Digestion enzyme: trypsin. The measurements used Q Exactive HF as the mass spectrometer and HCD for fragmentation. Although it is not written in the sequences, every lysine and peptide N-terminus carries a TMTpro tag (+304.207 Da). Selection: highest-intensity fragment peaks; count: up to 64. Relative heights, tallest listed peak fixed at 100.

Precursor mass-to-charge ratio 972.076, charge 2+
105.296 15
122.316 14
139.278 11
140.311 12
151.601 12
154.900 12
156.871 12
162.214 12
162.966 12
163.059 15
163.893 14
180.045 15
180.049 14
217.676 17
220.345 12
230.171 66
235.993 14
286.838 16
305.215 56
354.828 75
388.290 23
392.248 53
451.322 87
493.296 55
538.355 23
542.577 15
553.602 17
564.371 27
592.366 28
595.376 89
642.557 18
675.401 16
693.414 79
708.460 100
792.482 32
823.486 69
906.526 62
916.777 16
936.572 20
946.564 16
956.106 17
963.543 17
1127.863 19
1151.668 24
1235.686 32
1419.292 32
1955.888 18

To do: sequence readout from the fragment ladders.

For precursor m/z 972.076 and charge 2+: neutral mass 1942.137 Da.

From the C-terminus, the y series, with water plus one proton (19.018) as its origin:
y1 451.322: +432.304 = K(+304.21)
y2 538.355: +87.033 = S
y3 595.376: +57.021 = G
y4 708.460: +113.084 = L/I
y5 823.486: +115.026 = D
y6 936.572: +113.086 = L/I
y8 1151.668: +215.096 = a gap, perhaps N + T, or Q + S
Remaining mass between the last y ion and MH+: 791.48 = unidentified residues

b series, N-terminal residue first, counted from a proton (1.007):
b1 392.248: +391.241 = S with the terminal +304.21
b2 493.296: +101.048 = T
b3 592.366: +99.070 = V
b4 693.414: +101.048 = T
b5 792.482: +99.068 = V
b6 906.526: +114.044 = N
b? 1235.686: +329.160 = unidentified residues

The complement of y 936.572 lies 101.05 from b 906.526: T

The peptide matched here is STVTVNTIDLGSK; its mass is calculated as 1942.123 Da. The ladders do not distinguish L from I.

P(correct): 0.99
Marked peaks: whole tag = 305.215 | b1 = 392.248 | y1 = 451.322 | b2 = 493.296 | y2 = 538.355 | a3 = 564.371 | b3 = 592.366 | y3 = 595.376 | b4-H2O = 675.401 | b4 = 693.414 | y4 = 708.460 | b5 = 792.482 | y5 = 823.486 | b6 = 906.526 | y6 = 936.572 | y8 = 1151.668 | b9 = 1235.686